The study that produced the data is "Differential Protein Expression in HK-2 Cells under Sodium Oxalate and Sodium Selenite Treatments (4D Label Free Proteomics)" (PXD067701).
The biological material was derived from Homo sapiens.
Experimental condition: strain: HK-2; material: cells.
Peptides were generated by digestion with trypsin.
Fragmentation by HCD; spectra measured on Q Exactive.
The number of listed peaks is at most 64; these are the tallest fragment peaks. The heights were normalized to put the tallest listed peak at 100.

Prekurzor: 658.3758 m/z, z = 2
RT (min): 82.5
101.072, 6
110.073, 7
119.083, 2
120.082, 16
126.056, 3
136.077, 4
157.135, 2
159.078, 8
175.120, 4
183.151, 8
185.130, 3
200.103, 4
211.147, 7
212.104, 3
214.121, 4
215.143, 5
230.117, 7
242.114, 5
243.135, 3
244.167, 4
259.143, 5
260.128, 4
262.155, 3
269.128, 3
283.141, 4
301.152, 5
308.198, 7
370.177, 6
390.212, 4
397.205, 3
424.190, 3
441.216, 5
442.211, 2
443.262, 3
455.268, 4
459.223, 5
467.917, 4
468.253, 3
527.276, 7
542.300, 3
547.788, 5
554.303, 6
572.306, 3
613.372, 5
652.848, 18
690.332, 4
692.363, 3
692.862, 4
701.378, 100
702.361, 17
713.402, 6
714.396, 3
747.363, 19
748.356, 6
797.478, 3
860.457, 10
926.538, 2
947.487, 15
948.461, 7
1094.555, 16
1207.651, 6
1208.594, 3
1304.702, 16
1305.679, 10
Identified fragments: 101.07 = imm. Q, 120.08 = imm. F, 215.14 = a2+, 243.14 = b2+, 244.17 = y2+, 390.21 = b3+, 443.26 = y4+, 613.37 = y6+, 797.48 = y8+, 926.54 = y9+
First choice: ELFEALGIAQPK (prob. 65%)